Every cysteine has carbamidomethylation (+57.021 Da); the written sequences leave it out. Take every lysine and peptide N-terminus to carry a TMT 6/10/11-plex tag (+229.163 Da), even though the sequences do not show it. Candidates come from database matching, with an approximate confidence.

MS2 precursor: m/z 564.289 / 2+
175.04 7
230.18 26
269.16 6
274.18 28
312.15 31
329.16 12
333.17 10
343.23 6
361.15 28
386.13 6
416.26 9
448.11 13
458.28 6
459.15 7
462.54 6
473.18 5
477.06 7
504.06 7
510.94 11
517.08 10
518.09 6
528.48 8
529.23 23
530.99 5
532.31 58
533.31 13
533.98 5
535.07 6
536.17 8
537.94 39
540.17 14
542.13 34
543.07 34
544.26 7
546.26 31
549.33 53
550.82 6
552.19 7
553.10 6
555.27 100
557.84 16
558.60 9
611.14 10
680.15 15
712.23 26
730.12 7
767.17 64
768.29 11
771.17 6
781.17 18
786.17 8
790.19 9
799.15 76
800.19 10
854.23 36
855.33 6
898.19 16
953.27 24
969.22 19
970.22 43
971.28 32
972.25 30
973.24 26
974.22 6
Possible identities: {"MSYTSPGR": 0.98}
Formula: C45[13C]4H79N12[15N]O15S
Bonds covered: 6 of 7
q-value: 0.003
Organism: Mus musculus
Annotation: 175.04 y1; 329.16 y3; 333.17 a1; 361.15 b1; 448.11 b2; 517.08 y5; 555.27 precursor-18(2+); 611.14 b3; 680.15 y6; 712.23 b4; 767.17 y7; 768.29 y7 isotope; 771.17 a5; 781.17 b5-18; 799.15 b5; 800.19 b5 isotope; 953.27 b7

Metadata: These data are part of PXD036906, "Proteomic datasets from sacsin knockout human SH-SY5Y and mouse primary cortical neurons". The sample comes from Mus musculus. The protein sample was treated with trypsin for digestion. Fragmentation was done with CID. MS2 resolution: low (0.5 m/z tolerance).